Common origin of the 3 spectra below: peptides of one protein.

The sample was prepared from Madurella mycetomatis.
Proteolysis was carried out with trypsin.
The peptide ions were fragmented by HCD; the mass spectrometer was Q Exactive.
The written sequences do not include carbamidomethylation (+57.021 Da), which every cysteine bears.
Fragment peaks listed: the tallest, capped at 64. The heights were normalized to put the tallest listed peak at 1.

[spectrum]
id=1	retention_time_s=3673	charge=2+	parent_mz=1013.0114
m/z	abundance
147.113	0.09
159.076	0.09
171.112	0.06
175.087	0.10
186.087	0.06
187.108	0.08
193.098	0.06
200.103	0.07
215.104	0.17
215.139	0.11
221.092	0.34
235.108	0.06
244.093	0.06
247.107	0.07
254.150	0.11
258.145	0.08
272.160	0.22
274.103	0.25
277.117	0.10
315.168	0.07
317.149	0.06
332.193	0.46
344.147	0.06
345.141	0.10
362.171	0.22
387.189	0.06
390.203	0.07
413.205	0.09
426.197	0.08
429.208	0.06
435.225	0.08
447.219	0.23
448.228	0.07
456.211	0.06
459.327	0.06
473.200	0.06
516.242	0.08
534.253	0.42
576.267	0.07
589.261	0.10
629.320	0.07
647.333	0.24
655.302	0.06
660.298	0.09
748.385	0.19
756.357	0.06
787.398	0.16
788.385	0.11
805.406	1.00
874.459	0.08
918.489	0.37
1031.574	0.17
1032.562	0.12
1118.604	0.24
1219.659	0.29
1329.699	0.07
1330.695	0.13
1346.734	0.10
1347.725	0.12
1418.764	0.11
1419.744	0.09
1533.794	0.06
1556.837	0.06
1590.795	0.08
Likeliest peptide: YGLTGDAQTSLIGTLSDGQK (99%)
Peak assignments:
m/z 147.113: y1 +K
m/z 332.193: y3 +GQ
m/z 447.219: y4 +D
m/z 534.253: y5 +S
m/z 647.333: y6 +L
m/z 748.385: y7 +T
m/z 805.406: y8 +G
m/z 918.489: y9 +I
m/z 1031.574: y10 +L
m/z 1118.604: y11 +S
m/z 1219.659: y12 +T
m/z 1347.725: y13 +Q
m/z 1590.795: y16 +GDA
m/z 221.092: b2 +YG
m/z 435.225: b4 +LT
m/z 258.145: y2-NH3
m/z 315.168: y3-NH3
m/z 429.208: y4-H2O
m/z 516.242: y5-H2O
m/z 629.320: y6-H2O
m/z 787.398: y8-H2O
m/z 788.385: y8-NH3
m/z 1329.699: y13-H2O
m/z 1330.695: y13-NH3
m/z 589.261: b6-H2O
m/z 660.298: b7-H2O
m/z 193.098: a2
m/z 159.076: internal TG
m/z 171.112: internal GL
m/z 186.087: internal GQ
m/z 200.103: internal AQ
m/z 215.139: internal LT
m/z 244.093: internal GDA
m/z 254.150: internal GLT-H2O
m/z 272.160: internal GLT
m/z 274.103: internal TGD
m/z 345.141: internal TGDA
m/z 387.189: internal LTGD
Probable second peptide in the scan: VDFVDVEYADENSPLSAETASQNVALKK [z=3] - b2 215.104, b3 362.171, y4 459.327, b5 576.267, y13 1346.734

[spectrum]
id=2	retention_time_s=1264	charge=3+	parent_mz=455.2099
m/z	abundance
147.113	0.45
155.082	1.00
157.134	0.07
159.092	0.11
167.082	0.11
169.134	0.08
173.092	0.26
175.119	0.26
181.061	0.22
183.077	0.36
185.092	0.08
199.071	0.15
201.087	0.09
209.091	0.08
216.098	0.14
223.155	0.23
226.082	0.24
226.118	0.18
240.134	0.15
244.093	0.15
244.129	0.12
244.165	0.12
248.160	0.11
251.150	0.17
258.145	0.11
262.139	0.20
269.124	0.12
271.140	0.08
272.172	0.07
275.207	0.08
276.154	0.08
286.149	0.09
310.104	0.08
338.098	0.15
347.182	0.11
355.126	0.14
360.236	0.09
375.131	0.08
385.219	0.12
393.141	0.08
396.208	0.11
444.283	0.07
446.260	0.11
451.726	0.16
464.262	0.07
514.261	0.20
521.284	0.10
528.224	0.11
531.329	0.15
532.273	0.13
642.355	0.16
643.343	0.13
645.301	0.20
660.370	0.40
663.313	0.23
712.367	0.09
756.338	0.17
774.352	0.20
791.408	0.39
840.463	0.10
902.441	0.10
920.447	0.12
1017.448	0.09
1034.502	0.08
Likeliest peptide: EAENEMERLDK (99%)
Peak assignments:
m/z 147.113: y1 +K
m/z 262.139: y2 +D
m/z 531.329: y4 +RL
m/z 660.370: y5 +E
m/z 791.408: y6 +M
m/z 396.208: y6++
m/z 920.447: y7 +E
m/z 1034.502: y8 +N
m/z 201.087: b2 +EA
m/z 244.129: y2-H2O
m/z 642.355: y5-H2O
m/z 643.343: y5-NH3
m/z 902.441: y7-H2O
m/z 451.726: y7-H2O++
m/z 183.077: b2-H2O
m/z 173.092: a2
m/z 375.131: internal NEM
m/z 385.219: internal RLD
m/z 514.261: internal ERLD

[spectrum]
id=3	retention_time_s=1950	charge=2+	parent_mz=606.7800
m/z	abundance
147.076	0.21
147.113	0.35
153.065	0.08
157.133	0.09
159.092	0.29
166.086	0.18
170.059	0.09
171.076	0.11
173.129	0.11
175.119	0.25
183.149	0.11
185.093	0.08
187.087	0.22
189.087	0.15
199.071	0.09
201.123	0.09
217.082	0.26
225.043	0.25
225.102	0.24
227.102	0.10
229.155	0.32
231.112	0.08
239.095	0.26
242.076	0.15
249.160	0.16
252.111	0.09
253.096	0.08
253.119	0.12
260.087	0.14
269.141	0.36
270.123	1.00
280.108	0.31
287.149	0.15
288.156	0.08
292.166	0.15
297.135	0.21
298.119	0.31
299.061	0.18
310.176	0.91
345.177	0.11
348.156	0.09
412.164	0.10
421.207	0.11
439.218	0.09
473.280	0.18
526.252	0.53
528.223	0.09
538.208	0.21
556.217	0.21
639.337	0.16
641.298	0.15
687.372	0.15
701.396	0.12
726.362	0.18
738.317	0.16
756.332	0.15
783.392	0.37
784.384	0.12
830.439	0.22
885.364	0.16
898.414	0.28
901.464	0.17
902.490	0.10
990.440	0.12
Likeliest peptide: QWDGSISEYK (99%)
Peak assignments:
m/z 147.113: y1 +K
m/z 310.176: y2 +Y
m/z 439.218: y3 +E
m/z 526.252: y4 +S
m/z 639.337: y5 +I
m/z 726.362: y6 +S
m/z 783.392: y7 +G
m/z 898.414: y8 +D
m/z 292.166: y2-H2O
m/z 421.207: y3-H2O
m/z 297.135: b2-H2O
m/z 298.119: b2-NH3
m/z 412.164: b3-H2O
m/z 556.217: b5-H2O
m/z 756.332: b7-H2O
m/z 885.364: b8-H2O
m/z 287.149: a2
m/z 242.076: internal DGS-H2O
m/z 260.087: internal DGS
m/z 288.156: internal SIS
m/z 345.177: internal GSIS
m/z 159.092: immonium W

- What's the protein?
  ABC transporter ATP-binding protein ARB1 (MMYC01_206137, A0A175W1Z3).

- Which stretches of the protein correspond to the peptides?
  EAENEMERLDK (175-185), YGLTGDAQTSLIGTLSDGQK (516-535), QWDGSISEYK (606-615).

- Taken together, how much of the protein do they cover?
  41 of 628 residues (7%).